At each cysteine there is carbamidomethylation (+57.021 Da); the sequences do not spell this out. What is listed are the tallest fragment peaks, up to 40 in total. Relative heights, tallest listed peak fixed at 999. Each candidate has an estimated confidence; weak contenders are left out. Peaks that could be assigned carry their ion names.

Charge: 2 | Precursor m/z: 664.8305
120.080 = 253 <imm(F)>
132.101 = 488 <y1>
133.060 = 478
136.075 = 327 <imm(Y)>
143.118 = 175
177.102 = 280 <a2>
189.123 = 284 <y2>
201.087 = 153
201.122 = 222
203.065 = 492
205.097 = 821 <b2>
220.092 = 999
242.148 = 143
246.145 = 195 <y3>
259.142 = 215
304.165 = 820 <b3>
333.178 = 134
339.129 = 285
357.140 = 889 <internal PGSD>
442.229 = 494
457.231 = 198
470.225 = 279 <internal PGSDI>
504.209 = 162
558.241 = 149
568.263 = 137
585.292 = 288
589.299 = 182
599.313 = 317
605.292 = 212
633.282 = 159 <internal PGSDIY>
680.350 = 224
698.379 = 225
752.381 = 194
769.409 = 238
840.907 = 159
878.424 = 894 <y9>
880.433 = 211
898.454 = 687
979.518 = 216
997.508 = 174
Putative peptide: GFVFPGSDIYGGL
Confidence: very strong
Chemical formula: C64H89N13O18
Monoisotopic mass: 1327.6449 Da
Precursor error: +1.2 ppm
Backbone bonds with an ion: 6 of 12
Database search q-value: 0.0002
Protein match: Glycine--tRNA ligase (glyQS, P67034)
Observed mass: 1327.646 Da
Termini: one end was not made by the enzyme

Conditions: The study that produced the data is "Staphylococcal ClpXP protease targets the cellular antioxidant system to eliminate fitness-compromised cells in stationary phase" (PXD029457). The sample material stems from Staphylococcus aureus. Protease for the digest: trypsin. Analysis was carried out on Orbitrap Fusion Lumos.